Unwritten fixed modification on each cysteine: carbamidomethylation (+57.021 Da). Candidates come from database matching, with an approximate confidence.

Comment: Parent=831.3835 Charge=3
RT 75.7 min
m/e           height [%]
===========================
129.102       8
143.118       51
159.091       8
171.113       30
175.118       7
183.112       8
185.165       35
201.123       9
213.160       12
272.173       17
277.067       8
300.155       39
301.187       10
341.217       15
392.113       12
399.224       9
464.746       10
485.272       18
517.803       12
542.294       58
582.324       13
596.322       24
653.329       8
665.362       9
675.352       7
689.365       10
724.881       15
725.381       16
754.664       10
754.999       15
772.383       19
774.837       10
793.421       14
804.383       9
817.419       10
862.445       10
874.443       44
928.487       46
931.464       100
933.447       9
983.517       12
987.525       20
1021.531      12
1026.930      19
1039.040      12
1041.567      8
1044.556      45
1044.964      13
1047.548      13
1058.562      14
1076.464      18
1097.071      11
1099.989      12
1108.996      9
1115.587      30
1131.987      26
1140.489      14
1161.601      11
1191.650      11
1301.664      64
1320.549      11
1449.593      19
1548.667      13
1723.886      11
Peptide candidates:
  VIQVDEM[Oxidation]IVEEEEEEENERK | 90%
Molecular formula: C102H166N26O44S; Monoisotopic mass: 2491.1272 Da; Precursor mass error: +0.6 ppm; Matched intensity: 17%; Bonds covered: 7 of 19; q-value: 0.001; Species: Homo sapiens
Peak identities: 804.383 is y6; 1320.549 is y10; 1449.593 is y11; 1548.667 is y12; 774.837 is y12 2+; 1026.930 is y16 2+; 1076.464 is y17 2+; 1140.489 is y18 2+; 213.160 is b2; 341.217 is b3; 129.102 is y1-H2O; 1131.987 is y18-NH3 2+; 185.165 is a2

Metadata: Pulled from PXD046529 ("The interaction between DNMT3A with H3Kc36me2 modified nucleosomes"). Material from Homo sapiens was analysed. Sample details: material: recombinant DNMT3A1 (1-427) in complex with H3Kc36me2 nucleosomes; treatment: EDC/sulfo-NHS cross-linking; extract: gel bands above DNMT3A1 1-427, tryptic digest. The proteins had been digested by trypsin. Measurements were performed with Orbitrap Fusion Lumos as the instrument.